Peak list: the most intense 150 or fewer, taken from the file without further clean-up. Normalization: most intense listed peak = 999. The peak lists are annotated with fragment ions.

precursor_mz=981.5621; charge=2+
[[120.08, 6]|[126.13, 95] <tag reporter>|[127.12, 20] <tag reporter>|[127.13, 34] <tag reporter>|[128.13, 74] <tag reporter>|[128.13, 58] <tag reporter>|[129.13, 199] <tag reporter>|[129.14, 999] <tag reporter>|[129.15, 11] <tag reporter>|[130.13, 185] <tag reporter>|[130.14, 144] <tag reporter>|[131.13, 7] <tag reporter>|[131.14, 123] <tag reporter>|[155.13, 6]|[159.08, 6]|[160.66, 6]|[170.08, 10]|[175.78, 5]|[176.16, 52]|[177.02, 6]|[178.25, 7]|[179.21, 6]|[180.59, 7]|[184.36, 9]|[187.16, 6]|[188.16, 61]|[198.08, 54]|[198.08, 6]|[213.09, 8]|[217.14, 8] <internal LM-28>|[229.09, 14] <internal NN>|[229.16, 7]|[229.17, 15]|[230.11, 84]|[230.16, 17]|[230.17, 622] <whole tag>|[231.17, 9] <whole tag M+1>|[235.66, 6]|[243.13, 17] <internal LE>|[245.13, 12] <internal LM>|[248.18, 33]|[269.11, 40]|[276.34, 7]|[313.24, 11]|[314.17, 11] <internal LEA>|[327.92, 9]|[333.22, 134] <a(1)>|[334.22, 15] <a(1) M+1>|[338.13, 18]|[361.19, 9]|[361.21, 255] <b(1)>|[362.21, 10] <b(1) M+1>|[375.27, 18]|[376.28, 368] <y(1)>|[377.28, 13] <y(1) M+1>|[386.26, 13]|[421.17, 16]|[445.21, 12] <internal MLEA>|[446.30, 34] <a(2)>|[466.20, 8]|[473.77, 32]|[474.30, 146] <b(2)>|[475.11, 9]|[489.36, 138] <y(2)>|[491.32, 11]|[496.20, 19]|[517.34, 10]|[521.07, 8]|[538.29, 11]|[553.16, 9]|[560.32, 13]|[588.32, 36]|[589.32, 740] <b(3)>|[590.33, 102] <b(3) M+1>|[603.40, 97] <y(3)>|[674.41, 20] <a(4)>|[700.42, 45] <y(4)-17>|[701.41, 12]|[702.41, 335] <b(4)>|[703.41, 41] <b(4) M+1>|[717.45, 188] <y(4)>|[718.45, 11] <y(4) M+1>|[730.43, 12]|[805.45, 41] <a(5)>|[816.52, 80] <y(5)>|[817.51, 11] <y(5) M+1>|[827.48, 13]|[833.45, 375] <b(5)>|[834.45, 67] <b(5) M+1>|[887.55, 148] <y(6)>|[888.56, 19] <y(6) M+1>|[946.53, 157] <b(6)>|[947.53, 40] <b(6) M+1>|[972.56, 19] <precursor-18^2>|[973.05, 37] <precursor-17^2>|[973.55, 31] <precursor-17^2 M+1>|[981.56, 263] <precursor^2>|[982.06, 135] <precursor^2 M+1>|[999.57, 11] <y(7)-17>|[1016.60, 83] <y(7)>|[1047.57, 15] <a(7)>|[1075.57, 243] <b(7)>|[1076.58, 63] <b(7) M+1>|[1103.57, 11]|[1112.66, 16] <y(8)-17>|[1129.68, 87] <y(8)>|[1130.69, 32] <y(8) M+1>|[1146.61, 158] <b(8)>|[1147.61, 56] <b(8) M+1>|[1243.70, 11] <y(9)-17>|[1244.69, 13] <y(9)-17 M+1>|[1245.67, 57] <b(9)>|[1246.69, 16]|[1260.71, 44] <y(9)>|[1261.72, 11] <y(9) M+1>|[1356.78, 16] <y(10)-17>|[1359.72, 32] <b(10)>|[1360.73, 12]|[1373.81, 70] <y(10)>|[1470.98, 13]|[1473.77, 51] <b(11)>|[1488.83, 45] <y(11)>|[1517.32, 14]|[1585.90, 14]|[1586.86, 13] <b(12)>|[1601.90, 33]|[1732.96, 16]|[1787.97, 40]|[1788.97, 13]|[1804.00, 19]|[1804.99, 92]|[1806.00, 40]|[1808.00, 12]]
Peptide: [+229.1629]-MLDLMLEAVNNIK[+229.1629]
Confidence: 0.99
Modified residues: a TMT 6/10/11-plex tag on the N-terminus and a TMT 6/10/11-plex tag on K13
Formula: C81[13C]8H154N18[15N]2O24S2
Precursor error: +0.1 ppm
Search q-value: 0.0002
Protein match: Polypeptide N-acetylgalactosaminyltransferase 3 (GALNT3, Q14435)
Residues: 62-74
Protein's organism: Homo sapiens
Observed mass: 1961.110 Da
Stretches of unproven order: none

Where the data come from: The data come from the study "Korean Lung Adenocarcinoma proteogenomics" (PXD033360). Organism(s): Homo sapiens. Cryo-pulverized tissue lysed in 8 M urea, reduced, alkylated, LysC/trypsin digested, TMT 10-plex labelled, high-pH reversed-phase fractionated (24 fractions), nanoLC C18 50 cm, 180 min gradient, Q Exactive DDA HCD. Sample conditions: material: lung tissue; clinical group: never-smoker lung adenocarcinoma without EGFR or ALK alteration; extract: tryptic peptides, high-pH reversed-phase fraction, global proteome; fraction: 1. Proteins were digested with trypsin. The fragmentation method was HCD, and the measurements were made on Q Exactive.